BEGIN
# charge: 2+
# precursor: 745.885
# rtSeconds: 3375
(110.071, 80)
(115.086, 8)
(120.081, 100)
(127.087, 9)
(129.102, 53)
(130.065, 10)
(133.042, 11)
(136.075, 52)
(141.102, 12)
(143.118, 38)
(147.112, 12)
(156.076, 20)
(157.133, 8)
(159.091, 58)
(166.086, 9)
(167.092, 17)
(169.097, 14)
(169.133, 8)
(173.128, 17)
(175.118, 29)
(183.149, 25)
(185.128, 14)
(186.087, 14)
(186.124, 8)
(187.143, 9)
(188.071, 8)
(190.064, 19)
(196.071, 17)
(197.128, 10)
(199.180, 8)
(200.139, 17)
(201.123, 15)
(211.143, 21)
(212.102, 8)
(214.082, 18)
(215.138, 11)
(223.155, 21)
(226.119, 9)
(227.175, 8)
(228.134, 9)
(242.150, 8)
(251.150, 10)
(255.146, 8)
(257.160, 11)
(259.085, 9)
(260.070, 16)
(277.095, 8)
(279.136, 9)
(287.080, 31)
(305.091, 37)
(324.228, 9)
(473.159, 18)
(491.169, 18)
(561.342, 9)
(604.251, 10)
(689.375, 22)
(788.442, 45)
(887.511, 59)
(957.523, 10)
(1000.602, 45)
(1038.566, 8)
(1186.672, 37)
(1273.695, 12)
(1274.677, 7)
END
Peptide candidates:
  [Carbamidomethyl]-C[Carbamidomethyl]SWLVVQC[Carbamidomethyl]LLR (highly likely)
Modified residues: carbamidomethylation on the N-terminus, carbamidomethylation on C1 and carbamidomethylation on C8 | Chemical formula: C65H107N19O17S2 | Monoisotopic mass: 1489.7534 Da | Residues whose order the peaks leave open: Q7-L10
Fragment ions:
887.511 → y7
159.091 → imm. W
788.442 → y6
1000.602 → y8
305.091 → b2
1186.672 → y9
287.080 → b2-H2O
175.118 → y1
689.375 → y5
190.064 → a1
491.169 → b3
473.159 → b3-H2O
1273.695 → y10
133.042 → imm. C(cam)
604.251 → b4
277.095 → a2

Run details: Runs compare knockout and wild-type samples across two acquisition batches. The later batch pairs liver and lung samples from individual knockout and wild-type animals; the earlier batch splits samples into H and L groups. Recorded for this sample: material: liver. Enzymatic digestion was performed using trypsin. The peptide ions were fragmented by HCD.